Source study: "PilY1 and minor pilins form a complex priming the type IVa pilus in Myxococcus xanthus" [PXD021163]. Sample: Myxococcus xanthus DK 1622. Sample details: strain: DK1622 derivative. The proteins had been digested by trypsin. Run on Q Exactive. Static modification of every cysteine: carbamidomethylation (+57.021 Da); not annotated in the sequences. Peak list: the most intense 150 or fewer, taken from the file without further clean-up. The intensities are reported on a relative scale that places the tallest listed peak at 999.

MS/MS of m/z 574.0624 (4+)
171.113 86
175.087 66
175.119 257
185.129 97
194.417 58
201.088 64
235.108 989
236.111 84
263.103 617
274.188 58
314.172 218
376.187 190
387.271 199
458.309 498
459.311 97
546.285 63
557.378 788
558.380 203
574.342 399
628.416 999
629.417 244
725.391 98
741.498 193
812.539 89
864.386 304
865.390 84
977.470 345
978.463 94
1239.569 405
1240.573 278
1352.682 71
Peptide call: DFIVAHPSAADDLEALAVAIVR - secure
Modifications: none; Formula: C103H165N27O32; Explained intensity: 81%; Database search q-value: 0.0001; Order not shown by the fragments: D1-F2, V4-D12, L13-E14
Peak annotations: [(171.113, "internal-VA"), (175.119, "y1"), (185.129, "internal-AL"), (201.088, "internal-EA"), (235.108, "a2"), (236.111, "a2 13C"), (263.103, "b2"), (274.188, "y2"), (314.172, "internal-LEA"), (376.187, "b3"), (387.271, "y3"), (458.309, "y4"), (459.311, "y4 13C"), (557.378, "y5"), (558.380, "y5 13C"), (628.416, "y6"), (629.417, "y6 13C"), (741.498, "y7"), (812.539, "y8"), (1239.569, "b12"), (1240.573, "b12 13C")]